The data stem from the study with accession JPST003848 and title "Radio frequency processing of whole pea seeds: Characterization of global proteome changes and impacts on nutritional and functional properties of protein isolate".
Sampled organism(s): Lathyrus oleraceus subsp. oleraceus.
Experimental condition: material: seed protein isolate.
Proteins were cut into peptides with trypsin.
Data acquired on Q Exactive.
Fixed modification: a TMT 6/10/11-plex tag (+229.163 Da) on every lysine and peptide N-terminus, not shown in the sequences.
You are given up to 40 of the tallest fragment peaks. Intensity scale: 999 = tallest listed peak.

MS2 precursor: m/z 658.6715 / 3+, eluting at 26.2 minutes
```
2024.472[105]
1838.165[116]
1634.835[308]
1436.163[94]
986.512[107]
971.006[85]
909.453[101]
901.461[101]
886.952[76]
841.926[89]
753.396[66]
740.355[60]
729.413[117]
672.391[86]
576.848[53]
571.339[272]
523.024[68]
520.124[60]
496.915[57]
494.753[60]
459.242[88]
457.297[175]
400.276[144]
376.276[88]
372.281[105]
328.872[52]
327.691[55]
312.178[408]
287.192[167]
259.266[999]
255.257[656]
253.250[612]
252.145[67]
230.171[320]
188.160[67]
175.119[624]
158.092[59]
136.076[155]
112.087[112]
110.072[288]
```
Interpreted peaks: 110.072 [immonium H], 112.087 [immonium R-NH3], 136.076 [immonium Y], 158.092 [y1-NH3], 175.119 [y1], 230.171 [whole tag], 287.192 [b1], 312.178 [y2], 372.281 [a2], 400.276 [b2], 457.297 [b3], 494.753 [y7++], 571.339 [b4], 672.391 [b5], 729.413 [b6], 986.512 [b8]
Potential peptides:
1. GIGNTGQEYVREEHR (99%)
Chemical formula: C80[13C]4H133N26[15N]O28 | Theoretical neutral mass: 1972.9918 Da | Error: +0.4 ppm | Matched intensity: 44% | Bonds covered: 9 of 14 | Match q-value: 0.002 | Precursor neutral mass: 1972.993 Da